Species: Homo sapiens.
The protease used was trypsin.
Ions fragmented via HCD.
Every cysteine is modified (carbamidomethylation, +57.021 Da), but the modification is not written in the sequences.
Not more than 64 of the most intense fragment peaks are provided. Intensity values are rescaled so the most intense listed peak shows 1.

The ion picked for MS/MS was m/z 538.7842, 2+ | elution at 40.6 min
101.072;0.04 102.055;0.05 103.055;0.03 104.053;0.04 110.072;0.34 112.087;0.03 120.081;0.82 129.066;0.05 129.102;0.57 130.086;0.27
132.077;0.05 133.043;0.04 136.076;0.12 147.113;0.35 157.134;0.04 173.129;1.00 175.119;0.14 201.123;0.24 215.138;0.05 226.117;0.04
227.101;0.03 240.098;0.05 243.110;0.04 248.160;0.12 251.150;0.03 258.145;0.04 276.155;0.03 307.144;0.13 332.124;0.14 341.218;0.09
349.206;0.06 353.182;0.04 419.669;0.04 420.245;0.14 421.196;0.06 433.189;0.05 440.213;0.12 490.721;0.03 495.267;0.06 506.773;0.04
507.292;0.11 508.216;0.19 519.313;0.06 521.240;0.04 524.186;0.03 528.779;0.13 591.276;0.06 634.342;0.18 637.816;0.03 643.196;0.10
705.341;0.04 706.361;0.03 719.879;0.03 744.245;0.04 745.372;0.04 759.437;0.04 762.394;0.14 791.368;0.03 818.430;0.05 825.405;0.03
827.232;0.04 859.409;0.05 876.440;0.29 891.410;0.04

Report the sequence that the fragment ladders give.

Precursor m/z = 538.7842, charge = 2+, neutral mass = 1075.554 Da.

We read the y series from the C-terminus, starting from water plus a proton (19.018):
y1 147.113: +128.095 = K
y2 248.160: +101.047 = T
y3 349.206: +101.046 = T
y4 420.245: +71.039 = A
y5 519.313: +99.068 = V
y6 634.342: +115.029 = D
y7 762.394: +128.052 = Q
y8 876.440: +114.046 = N
Final y -> MH+: 200.12 = a gap (could be L/I + S, or T + V, in either order)

Combined: <gap 200.12>NQDVATTK. These steps give only the mass of each gap.

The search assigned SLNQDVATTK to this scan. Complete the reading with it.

200.12 Da is SL, whose residues add up to 200.116.
Total: 1075.551 Da calculated, 1075.554 Da from the precursor.

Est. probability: 0.99
Assigned peaks: immonium Q 101.07; y1-H2O+ 129.10; y1-NH3+ 130.09; y1+ 147.11; a2+ 173.13; b2+ 201.12; internal-NQ 243.11; y2+ 248.16; y3+ 349.21; y4+ 420.25; y9++ 495.27; y5+ 519.31; y6+ 634.34; y7-NH3+ 745.37; y7+ 762.39; y8-NH3+ 859.41; y8+ 876.44